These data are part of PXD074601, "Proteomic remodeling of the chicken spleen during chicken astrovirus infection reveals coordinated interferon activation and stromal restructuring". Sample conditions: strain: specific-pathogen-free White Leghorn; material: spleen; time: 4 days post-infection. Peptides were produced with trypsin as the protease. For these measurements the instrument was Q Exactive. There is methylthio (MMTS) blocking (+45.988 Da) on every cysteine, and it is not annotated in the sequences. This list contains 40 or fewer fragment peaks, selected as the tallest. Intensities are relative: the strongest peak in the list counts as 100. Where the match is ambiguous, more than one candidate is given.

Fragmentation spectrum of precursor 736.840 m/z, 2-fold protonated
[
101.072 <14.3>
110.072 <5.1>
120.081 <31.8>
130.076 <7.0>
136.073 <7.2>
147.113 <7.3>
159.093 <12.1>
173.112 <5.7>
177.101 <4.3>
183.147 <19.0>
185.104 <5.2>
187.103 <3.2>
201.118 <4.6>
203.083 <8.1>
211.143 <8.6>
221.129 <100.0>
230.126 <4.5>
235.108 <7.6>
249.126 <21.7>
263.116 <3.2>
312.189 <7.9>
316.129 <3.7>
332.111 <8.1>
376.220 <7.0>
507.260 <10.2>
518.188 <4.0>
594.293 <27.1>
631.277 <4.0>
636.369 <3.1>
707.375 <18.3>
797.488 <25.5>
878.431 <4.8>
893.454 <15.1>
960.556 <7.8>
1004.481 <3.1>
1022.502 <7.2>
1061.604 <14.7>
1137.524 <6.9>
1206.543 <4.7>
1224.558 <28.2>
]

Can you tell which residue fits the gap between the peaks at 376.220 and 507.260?
Observed 131.040, residue mass 131.040, matched to methionine (M).

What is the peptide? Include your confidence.
TFSDEWLSMQTK
Reliability: high, 99%
Runners-up: none

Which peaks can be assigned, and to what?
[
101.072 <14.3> Q immonium
110.072 <5.1> unassigned
120.081 <31.8> F immonium
130.076 <7.0> unassigned
136.073 <7.2> unassigned
147.113 <7.3> y1
159.093 <12.1> W immonium
173.112 <5.7> unassigned
177.101 <4.3> unassigned
183.147 <19.0> unassigned
185.104 <5.2> unassigned
187.103 <3.2> unassigned
201.118 <4.6> unassigned
203.083 <8.1> unassigned
211.143 <8.6> unassigned
221.129 <100.0> a2
230.126 <4.5> unassigned
235.108 <7.6> internal FS
249.126 <21.7> b2
263.116 <3.2> unassigned
312.189 <7.9> unassigned
316.129 <3.7> internal EW
332.111 <8.1> internal SDE
376.220 <7.0> y3
507.260 <10.2> y4
518.188 <4.0> internal SDEW
594.293 <27.1> y5
631.277 <4.0> unassigned
636.369 <3.1> unassigned
707.375 <18.3> y6
797.488 <25.5> unassigned
878.431 <4.8> unassigned
893.454 <15.1> y7
960.556 <7.8> unassigned
1004.481 <3.1> y8-H2O
1022.502 <7.2> y8
1061.604 <14.7> unassigned
1137.524 <6.9> y9
1206.543 <4.7> y10-H2O
1224.558 <28.2> y10
]

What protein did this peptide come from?
Cytochrome c oxidase subunit 4 (COX4I1, A0A8V0XW68), residues 211 to 222 (not unique: other genes encoding it, 1).